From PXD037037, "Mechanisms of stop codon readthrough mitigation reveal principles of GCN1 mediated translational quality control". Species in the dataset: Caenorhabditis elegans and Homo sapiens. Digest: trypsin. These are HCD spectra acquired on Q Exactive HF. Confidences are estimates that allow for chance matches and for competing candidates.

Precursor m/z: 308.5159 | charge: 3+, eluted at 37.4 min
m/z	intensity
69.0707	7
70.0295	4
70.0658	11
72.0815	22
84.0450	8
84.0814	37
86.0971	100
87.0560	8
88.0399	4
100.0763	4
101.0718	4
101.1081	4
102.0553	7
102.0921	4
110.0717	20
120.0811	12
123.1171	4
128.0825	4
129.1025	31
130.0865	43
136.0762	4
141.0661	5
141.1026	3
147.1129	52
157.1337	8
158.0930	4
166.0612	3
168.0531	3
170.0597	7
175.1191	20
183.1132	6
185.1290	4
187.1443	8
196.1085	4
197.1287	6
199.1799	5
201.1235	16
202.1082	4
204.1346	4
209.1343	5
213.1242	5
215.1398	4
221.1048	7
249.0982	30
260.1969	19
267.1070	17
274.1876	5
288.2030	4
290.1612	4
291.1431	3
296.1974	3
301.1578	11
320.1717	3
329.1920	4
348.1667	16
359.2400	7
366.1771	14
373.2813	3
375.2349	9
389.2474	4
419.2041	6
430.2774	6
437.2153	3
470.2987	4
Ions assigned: y1 +K (147.1129); y2 +I (260.1969); y3 +L (373.2813); y3^2 (187.1443); b2 +EH (267.1070); b3 +V (366.1771); b4 +A (437.2153); y1-H2O (129.1025); y1-NH3 (130.0865); y4-NH3 (470.2987); b2-H2O (249.0982); b3-H2O (348.1667); b4-H2O (419.2041); a1 (102.0553); V immonium (72.0815); E-H2O immonium (84.0450); K-NH3 immonium (84.0814); L/I immonium (86.0971); N immonium (87.0560); K immonium (101.1081); H immonium (110.0717)
Proposed peptides:
- EHVANLIK, probability 0.99
Chemical formula: C41H70N12O12 | Calculated monoisotopic mass: 922.5236 Da | Error: +2.4 ppm | Bonds covered: 6 of 7 | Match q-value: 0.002 | From protein: cysteine desulfurase (nfs-1, O61741) | Residues: 62-69 | Protein's organism: Caenorhabditis elegans | Observed mass: 922.526 Da | Residues the ladder does not order: E1-H2